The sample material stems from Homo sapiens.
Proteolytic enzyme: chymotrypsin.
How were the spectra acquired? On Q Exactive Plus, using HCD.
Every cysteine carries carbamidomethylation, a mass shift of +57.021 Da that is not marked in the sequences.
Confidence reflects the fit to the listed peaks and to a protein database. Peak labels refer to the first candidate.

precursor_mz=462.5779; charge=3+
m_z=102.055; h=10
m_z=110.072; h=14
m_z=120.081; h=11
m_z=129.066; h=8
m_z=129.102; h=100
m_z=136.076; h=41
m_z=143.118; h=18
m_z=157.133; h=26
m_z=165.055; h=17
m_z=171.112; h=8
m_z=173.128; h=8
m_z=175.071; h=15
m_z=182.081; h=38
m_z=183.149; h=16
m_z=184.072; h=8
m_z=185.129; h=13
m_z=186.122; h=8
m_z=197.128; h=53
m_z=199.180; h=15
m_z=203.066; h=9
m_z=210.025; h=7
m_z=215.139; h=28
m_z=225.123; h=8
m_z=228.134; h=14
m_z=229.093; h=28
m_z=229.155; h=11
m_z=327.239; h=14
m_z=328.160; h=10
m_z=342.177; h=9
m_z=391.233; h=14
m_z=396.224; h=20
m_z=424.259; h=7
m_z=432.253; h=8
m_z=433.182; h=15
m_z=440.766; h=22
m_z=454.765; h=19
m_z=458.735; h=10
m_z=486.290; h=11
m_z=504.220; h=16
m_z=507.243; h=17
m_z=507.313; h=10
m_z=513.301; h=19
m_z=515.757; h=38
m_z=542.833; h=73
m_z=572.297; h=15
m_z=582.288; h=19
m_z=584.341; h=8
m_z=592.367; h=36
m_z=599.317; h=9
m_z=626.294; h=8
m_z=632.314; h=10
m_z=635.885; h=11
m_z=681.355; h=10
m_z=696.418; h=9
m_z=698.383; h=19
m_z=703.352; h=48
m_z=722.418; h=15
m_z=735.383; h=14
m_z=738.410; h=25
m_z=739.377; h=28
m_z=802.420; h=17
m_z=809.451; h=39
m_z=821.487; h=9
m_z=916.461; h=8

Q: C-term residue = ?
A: Tyrosine [Y].

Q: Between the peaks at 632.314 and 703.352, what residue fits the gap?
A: Between the peaks lies a gap of 71.038, matching alanine (A), for which the residue mass is 71.037.

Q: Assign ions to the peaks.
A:
m/z 703.35: y7
m/z 136.08: imm. Y
m/z 515.76: y10(2+)
m/z 182.08: y1
m/z 215.14: a2
m/z 507.24: y10-NH3(2+)
m/z 802.42: y8
m/z 504.22: y5
m/z 433.18: y4
m/z 572.30: y11(2+)
m/z 110.07: imm. H
m/z 458.74: y9(2+)
m/z 328.16: int(NNV)
m/z 102.06: a1
m/z 632.31: y6
m/z 342.18: int(INN)
m/z 916.46: y9
m/z 225.12: b2-H2O

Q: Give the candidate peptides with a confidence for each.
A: {"ELINNVAKAHGGY": "99%"}

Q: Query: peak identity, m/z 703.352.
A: Peak at m/z 703.352, assigned y7: the last 7 residues (AKAHGGY), charge 1+.